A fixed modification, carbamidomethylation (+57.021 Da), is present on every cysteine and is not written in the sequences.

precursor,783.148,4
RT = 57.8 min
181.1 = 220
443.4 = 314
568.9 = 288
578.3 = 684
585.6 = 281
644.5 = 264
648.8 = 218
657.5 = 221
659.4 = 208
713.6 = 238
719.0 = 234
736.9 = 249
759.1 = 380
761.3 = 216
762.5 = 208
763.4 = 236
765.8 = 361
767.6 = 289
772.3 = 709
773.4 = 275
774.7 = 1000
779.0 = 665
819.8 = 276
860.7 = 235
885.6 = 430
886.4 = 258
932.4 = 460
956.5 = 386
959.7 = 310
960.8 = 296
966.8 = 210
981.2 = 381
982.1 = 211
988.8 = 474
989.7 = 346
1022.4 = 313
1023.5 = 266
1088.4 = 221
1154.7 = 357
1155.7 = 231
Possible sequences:
1) TSDELKSVVQTGDM(+15.99)KLNLPTALDSAHQSK 0.90
Mods: oxidation on M14 | Formula: C131H221N37O49S | Explained intensity: 44% | Backbone bonds with an ion: 10 of 28 | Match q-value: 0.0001 | Source protein: DUF305 domain-containing protein (BK022_13360, A0A1S1P4R1) | Taxon: Methylorubrum extorquens | Measured neutral mass: 3128.563 Da | Order taken from the database: T1-S7, T11-N17, P19-T20, S24-K29
Peaks accounted for: y8 2+ at 443.4, y6 at 657.5, b7 at 761.3, y7 at 772.3, y7 iso1 at 773.4, prec-H2O 4+ at 779.0, b8 at 860.7, y8 at 885.6, y8 iso1 at 886.4, b17 2+ at 932.4, y9 at 956.5, b9 at 959.7, b18 2+ at 988.8, y19 2+ at 1022.4, y11 at 1154.7, y11 iso1 at 1155.7

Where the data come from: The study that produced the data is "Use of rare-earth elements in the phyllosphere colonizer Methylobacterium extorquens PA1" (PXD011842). Organism: Methylorubrum extorquens PA1. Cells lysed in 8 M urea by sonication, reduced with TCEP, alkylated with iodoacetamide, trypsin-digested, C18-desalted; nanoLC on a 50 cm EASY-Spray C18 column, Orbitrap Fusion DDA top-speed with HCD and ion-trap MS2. Sample conditions: strain: PA1; material: bacterial cells; setting: in planta (Arabidopsis thaliana phyllosphere). The digesting enzyme was trypsin. Instrument = Orbitrap Fusion; fragmentation = HCD. Fragments were measured at unit resolution, so match them within 0.5 m/z.